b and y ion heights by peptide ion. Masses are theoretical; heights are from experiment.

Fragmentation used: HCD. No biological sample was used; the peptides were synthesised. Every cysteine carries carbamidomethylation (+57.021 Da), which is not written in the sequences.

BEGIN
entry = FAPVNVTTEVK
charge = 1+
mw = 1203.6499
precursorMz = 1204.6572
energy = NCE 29
#Product m/z, Height, Ion
476.2715, 0.16, y4
577.3192, 0.39, y5
628.3453, 0.26, b6
676.3876, 0.14, y6
729.3930, 0.11, b7
790.4305, 0.27, y7
830.4407, 0.10, b8
959.4833, 0.25, b9
986.5517, 1.00, y9
1058.5516, 0.21, b10
END

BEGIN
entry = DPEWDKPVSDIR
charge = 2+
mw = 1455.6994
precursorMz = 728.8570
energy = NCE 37
#Product m/z, Height, Ion
175.1190, 0.15, y1
213.0870, 0.16, b2
288.2030, 1.00, y2
342.1296, 0.26, b3
343.6952, 0.01, y6(2+)
403.2299, 0.02, y3
407.7427, 0.01, y7(2+)
465.2562, 0.01, y8(2+)
490.2620, 0.03, y4
528.2089, 0.09, b4
558.2958, 0.02, y9(2+)
589.3304, 0.03, y5
622.8171, 0.01, y10(2+)
643.2358, 0.03, b5
671.3435, 0.04, y11(2+)
686.3832, 0.52, y6
771.3308, 0.01, b6
814.4781, 0.26, y7
929.5051, 0.16, y8
967.4520, 0.01, b8
1054.4840, 0.02, b9
1115.5844, 0.09, y9
1169.5110, 0.01, b10
1244.6270, 0.03, y10
END

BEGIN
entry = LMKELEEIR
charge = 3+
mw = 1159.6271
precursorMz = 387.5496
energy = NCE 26
#Product m/z, Height, Ion
175.1190, 0.21, y1
245.1318, 0.03, b2
288.2030, 0.41, y2
308.1804, 0.01, b5(2+)
330.1898, 0.01, y5(2+)
372.7017, 0.01, b6(2+)
373.2268, 0.01, b3
417.2456, 0.44, y3
458.7585, 0.77, y7(2+)
502.2694, 0.12, b4
524.2788, 0.87, y8(2+)
546.2882, 0.35, y4
615.3535, 0.04, b5
659.3723, 0.42, y5
744.3961, 0.01, b6
788.4149, 1.00, y6
873.4387, 0.01, b7
916.5098, 0.12, y7
END